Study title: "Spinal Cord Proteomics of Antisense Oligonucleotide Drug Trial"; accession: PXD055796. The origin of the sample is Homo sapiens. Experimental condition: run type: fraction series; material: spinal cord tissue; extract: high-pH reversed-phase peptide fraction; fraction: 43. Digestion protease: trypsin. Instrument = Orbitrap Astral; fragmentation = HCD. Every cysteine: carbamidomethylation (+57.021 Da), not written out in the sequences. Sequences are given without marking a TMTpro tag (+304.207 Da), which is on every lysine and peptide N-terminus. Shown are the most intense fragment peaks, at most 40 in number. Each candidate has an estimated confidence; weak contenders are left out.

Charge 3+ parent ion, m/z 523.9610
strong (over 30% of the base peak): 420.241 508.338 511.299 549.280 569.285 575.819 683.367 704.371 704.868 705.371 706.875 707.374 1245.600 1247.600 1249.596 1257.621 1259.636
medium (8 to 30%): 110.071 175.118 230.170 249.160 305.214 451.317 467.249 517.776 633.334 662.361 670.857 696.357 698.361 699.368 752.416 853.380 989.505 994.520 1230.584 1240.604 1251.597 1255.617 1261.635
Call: DELRDEGK (confidence 0.99)
PTMs: only the fixed ones | Formula: C54[13C]14H114N14[15N]4O23 | Calculated monoisotopic mass: 1568.8655 Da | Error: -2.8 ppm | Bond coverage: 6 of 7 | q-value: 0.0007 | From protein: Albumin (ALB, P02768) | Species: Homo sapiens | Neutral mass: 1568.861 Da | Peptide ends: one end was not made by the enzyme
Peak identities: 305.214 intact tag | 420.241 b1 | 451.317 y1 | 467.249 b5++ | 508.338 y2 | 511.299 y6++ | 549.280 b2 | 575.819 y7++ | 662.361 b3